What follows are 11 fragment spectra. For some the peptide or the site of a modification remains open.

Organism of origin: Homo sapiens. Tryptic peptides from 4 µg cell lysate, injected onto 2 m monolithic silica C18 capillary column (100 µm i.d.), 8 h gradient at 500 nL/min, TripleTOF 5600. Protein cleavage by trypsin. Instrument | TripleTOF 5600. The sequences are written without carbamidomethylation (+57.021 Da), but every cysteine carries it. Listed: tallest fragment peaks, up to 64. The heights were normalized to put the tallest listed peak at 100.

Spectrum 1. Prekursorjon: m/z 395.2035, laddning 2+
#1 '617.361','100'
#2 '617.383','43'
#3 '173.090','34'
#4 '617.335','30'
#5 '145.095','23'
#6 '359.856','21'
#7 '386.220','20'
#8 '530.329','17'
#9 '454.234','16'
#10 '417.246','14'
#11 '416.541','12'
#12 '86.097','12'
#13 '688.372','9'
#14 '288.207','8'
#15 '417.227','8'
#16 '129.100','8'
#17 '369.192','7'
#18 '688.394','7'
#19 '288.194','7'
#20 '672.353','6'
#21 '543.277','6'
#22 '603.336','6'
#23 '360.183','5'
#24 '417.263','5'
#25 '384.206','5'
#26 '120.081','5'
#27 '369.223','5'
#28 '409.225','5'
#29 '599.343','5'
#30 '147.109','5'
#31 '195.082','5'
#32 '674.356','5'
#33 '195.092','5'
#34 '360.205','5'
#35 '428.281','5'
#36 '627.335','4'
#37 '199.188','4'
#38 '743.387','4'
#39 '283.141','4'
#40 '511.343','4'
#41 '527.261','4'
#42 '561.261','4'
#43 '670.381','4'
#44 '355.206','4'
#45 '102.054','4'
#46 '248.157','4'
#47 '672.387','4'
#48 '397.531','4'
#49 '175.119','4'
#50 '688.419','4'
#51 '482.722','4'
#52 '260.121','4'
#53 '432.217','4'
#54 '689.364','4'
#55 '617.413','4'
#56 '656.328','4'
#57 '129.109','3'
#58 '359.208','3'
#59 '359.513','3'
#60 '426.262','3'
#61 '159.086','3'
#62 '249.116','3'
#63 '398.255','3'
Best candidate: no confident match

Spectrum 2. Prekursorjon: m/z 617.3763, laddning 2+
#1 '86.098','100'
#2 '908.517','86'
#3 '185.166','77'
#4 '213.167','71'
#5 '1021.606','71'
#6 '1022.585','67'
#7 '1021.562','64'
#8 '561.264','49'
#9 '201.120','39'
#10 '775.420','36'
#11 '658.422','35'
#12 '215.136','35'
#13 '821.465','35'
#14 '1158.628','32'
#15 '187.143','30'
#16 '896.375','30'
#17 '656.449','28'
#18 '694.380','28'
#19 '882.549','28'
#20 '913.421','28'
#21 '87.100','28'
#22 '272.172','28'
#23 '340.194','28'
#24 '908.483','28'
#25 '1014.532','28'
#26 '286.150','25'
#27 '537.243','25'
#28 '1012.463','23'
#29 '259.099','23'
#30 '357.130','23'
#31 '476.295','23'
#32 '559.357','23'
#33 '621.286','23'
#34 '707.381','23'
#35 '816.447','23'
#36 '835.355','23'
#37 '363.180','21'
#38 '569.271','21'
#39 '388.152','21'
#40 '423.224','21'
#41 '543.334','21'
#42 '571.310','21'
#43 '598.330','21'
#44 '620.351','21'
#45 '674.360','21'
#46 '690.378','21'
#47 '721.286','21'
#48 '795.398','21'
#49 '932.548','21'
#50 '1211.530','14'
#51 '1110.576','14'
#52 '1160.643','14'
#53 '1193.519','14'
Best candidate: LVLSYVLEGLK
Estimated confidence: 65%
Ion assignments: 658.422 y6; 821.465 y7; 908.517 y8; 1021.606 y9; 185.166 a2; 86.098 immonium L/I

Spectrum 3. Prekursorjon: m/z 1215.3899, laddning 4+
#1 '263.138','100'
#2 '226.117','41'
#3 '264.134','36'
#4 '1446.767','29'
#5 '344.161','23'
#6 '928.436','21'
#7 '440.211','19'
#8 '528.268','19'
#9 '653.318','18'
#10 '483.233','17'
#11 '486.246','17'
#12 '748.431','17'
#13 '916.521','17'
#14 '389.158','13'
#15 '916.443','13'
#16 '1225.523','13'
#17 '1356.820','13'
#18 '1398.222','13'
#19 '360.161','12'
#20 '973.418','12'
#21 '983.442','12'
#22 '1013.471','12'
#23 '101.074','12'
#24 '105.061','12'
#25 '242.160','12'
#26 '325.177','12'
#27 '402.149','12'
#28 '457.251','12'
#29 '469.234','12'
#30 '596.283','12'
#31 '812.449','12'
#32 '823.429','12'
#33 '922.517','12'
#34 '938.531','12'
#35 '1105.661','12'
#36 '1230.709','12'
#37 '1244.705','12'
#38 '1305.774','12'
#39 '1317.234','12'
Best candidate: unknown

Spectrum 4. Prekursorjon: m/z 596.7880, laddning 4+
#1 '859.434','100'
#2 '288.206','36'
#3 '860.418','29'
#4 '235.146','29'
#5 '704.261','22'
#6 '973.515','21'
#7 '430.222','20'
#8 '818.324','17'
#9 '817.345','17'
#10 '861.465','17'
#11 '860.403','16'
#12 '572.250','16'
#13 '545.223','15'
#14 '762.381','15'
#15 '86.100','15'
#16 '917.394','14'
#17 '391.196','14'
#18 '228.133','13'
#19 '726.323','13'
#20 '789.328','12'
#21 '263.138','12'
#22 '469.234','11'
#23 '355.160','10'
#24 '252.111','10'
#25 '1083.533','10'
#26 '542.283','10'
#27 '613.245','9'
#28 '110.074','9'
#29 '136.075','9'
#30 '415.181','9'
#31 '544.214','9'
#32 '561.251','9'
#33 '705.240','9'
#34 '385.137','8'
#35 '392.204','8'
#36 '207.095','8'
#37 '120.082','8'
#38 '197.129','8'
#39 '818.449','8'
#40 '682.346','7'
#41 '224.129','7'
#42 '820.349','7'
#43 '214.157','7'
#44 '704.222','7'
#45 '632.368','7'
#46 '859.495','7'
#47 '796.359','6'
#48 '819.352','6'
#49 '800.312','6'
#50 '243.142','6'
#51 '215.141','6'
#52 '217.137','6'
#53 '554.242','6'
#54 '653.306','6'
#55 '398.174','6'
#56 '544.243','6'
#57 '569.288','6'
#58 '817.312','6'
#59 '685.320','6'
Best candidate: not identified

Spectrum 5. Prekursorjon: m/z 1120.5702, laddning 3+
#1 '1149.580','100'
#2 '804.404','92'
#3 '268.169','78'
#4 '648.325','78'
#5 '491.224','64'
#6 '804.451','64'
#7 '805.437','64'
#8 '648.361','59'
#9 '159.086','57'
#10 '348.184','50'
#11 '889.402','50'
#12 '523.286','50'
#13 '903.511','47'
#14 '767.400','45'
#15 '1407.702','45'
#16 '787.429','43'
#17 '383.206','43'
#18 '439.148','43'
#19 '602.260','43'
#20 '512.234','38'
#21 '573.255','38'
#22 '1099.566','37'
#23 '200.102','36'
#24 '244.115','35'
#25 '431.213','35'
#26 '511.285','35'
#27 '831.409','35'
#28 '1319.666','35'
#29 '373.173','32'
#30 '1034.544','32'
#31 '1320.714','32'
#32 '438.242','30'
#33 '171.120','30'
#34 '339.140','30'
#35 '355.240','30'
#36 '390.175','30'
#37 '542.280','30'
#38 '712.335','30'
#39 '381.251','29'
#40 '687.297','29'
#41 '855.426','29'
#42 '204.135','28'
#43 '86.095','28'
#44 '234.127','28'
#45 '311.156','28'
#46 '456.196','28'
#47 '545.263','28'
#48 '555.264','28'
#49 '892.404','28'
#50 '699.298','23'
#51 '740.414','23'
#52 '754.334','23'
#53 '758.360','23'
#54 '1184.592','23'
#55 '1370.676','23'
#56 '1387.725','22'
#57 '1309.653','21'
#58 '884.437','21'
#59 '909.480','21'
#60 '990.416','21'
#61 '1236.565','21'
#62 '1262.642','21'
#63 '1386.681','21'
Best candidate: no peptide assigned

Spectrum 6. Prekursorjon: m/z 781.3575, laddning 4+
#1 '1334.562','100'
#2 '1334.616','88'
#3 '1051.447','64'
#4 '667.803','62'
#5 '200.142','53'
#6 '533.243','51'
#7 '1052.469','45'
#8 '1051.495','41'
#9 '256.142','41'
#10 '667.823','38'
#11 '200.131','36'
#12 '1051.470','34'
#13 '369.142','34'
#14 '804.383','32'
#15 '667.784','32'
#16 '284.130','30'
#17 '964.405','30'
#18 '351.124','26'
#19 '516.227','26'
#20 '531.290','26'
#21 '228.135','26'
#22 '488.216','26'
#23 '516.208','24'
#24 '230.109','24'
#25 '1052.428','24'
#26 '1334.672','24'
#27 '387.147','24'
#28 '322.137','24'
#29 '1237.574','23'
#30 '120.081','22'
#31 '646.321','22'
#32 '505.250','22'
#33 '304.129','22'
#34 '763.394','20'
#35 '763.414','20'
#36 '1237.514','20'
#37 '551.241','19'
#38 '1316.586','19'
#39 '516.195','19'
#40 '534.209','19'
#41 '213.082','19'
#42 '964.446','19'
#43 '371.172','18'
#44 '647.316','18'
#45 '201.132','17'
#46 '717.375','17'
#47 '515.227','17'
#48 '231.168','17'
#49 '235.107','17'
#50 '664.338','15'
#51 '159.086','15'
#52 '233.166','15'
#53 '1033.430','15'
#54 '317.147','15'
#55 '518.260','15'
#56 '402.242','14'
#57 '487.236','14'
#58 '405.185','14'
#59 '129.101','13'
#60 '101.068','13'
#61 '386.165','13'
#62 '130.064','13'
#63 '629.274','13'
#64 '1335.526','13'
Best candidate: unassigned

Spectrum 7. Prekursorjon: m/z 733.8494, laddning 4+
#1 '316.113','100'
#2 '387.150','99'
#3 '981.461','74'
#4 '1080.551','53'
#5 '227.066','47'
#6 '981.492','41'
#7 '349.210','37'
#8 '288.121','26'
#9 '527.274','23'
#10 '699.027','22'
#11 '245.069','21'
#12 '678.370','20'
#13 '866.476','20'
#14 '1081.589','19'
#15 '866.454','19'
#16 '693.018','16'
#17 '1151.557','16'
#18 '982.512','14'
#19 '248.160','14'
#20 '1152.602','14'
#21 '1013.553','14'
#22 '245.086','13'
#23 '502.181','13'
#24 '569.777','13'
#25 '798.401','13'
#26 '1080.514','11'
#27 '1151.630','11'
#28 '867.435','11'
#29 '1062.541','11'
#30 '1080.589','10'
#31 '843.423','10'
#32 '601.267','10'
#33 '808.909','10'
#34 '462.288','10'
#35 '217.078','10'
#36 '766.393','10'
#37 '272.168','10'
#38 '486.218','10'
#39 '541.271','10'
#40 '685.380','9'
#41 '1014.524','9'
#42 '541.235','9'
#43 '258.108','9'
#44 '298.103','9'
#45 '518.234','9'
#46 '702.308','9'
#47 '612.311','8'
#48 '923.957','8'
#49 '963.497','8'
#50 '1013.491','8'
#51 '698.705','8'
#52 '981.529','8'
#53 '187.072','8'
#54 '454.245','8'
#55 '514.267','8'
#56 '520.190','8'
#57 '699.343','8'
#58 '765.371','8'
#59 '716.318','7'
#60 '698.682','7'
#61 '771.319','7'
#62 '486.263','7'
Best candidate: unassigned

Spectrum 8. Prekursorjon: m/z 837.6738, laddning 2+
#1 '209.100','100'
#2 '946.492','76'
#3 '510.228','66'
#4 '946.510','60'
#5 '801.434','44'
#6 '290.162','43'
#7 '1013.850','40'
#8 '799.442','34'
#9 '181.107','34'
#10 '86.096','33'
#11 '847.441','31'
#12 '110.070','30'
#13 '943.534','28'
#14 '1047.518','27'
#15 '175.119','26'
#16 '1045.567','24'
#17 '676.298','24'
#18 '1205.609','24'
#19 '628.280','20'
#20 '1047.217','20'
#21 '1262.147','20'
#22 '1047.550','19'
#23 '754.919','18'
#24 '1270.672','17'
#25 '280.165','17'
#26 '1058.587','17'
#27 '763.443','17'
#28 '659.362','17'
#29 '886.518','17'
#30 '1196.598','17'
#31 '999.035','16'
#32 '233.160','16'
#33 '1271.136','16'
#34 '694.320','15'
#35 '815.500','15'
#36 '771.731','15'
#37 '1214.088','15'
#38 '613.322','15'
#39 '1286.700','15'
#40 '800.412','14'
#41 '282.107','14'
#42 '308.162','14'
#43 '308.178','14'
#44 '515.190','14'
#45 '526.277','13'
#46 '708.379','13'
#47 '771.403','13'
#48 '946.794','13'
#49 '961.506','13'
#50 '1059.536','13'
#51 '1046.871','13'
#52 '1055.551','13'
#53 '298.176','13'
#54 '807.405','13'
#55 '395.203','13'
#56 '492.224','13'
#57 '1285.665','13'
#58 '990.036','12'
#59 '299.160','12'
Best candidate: none found

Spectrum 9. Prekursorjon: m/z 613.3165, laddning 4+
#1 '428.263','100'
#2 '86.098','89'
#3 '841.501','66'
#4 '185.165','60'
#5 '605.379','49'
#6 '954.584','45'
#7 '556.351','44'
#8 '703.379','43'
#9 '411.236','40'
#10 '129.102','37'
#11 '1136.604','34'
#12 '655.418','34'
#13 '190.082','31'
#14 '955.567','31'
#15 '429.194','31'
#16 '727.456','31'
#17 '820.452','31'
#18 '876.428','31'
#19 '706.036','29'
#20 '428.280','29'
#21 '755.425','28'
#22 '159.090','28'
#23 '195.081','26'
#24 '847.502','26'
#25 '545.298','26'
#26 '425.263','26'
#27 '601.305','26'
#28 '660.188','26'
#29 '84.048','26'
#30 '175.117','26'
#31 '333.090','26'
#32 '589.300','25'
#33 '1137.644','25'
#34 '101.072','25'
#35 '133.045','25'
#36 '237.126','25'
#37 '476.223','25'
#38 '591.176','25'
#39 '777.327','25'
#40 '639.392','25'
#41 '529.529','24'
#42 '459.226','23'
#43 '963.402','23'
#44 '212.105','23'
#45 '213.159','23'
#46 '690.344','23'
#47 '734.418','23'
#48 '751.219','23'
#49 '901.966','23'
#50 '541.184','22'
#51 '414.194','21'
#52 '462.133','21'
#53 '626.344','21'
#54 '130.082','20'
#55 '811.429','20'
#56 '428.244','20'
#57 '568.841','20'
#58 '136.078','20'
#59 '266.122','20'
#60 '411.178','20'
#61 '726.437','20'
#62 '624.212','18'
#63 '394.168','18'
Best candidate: none found

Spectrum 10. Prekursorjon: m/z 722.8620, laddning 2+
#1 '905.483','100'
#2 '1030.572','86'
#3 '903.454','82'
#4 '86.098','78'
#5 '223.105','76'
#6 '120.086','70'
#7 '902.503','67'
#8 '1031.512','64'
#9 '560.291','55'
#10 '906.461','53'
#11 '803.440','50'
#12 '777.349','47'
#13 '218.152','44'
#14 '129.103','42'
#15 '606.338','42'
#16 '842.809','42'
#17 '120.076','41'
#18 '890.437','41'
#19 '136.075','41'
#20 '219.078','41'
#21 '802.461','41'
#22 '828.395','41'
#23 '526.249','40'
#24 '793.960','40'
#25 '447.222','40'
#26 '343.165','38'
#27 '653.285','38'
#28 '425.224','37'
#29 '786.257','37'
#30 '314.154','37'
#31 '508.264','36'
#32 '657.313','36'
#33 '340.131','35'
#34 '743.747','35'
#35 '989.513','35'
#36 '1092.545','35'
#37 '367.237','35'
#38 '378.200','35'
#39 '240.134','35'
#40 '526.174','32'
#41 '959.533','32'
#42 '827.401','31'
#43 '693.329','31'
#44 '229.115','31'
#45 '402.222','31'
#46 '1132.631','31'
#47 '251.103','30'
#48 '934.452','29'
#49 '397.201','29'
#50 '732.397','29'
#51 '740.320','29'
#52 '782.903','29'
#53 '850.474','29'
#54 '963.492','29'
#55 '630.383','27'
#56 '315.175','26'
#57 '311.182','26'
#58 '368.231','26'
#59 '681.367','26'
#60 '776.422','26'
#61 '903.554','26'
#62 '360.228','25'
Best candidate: not identified

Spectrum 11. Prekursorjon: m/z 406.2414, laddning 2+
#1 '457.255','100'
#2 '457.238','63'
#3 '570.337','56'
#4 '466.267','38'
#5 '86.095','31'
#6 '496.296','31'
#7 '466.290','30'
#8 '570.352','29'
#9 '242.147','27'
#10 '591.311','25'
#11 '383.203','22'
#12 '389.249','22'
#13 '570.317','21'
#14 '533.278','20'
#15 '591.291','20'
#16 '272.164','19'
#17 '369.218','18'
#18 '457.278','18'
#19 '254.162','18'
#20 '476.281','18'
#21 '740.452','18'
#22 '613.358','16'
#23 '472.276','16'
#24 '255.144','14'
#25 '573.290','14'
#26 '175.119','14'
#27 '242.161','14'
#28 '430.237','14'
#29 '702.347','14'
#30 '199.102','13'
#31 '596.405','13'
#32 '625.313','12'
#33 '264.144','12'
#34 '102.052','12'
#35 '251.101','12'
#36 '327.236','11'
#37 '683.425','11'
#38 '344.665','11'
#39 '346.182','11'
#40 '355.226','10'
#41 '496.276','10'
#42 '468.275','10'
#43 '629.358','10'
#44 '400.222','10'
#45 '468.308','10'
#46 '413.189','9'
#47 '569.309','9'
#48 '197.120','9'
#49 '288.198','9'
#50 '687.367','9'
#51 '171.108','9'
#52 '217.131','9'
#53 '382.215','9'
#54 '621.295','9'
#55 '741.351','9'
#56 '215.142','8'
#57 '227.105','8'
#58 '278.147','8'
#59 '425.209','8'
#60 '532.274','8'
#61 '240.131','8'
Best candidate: AGLLGQPR
Estimated confidence: 85%
Ion assignments: 175.119 y1; 457.255 y4; 570.337 y5; 683.425 y6; 740.452 y7; 242.147 b3; 254.162 y2-H2O; 255.144 y2-NH3; 383.203 y3-NH3; 86.095 immonium L/I